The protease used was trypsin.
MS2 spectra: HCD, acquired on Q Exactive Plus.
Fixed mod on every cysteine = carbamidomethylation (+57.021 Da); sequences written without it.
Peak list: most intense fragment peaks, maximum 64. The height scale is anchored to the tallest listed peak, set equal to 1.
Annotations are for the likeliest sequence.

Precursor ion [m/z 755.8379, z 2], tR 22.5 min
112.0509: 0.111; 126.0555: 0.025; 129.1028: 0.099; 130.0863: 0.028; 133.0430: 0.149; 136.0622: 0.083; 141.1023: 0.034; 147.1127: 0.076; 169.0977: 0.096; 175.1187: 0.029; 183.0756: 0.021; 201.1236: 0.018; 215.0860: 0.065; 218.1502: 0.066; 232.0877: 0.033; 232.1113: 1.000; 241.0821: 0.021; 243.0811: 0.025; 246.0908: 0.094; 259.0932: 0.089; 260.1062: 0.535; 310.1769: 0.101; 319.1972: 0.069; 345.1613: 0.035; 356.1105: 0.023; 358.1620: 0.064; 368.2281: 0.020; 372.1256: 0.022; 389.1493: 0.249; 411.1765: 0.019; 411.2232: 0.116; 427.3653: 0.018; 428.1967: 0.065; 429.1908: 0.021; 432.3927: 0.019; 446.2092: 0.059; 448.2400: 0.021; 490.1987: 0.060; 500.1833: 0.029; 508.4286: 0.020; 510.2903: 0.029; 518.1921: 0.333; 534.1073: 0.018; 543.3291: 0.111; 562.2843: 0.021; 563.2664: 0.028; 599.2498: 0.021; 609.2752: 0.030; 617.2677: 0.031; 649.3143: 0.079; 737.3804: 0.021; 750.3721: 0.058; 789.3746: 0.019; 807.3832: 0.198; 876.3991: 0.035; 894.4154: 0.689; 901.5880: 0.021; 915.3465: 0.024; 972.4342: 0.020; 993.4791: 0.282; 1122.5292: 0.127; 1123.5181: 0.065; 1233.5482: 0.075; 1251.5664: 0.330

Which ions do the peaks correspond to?
147.11 [y1+] | 218.15 [y2+] | 319.20 [y3+] | 448.24 [y4+] | 562.28 [y5+] | 649.31 [y6+] | 807.38 [y8+] | 894.42 [y9+] | 993.48 [y10+] | 1122.53 [y11+] | 1251.57 [y12+] | 260.11 [b2+] | 389.15 [b3+] | 518.19 [b4+] | 129.10 [y1-H2O+] | 130.09 [y1-NH3+] | 201.12 [y2-NH3+] | 789.37 [y8-H2O+] | 876.40 [y9-H2O+] | 1233.55 [y12-H2O+] | 500.18 [b4-H2O+] | 599.25 [b5-H2O+] | 133.04 [a1+] | 232.11 [a2+] | 490.20 [a4+] | 241.08 [int. EE-H2O] | 259.09 [int. EE] | 358.16 [int. VEE]

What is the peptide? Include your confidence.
{"CVEEVSGTSNETAK": "very strong"}

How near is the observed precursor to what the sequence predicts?
The error is -0.3 ppm relative to the theoretical m/z of 755.8381.

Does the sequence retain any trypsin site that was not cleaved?
None.

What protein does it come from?
Uncharacterized protein (GL50803_0010802, A8BAY5, Giardia intestinalis), residues 1142 to 1155.

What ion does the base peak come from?
m/z 232.1113 is due to a2+, that is, the first 2 residues (CV), charge 1+, minus CO.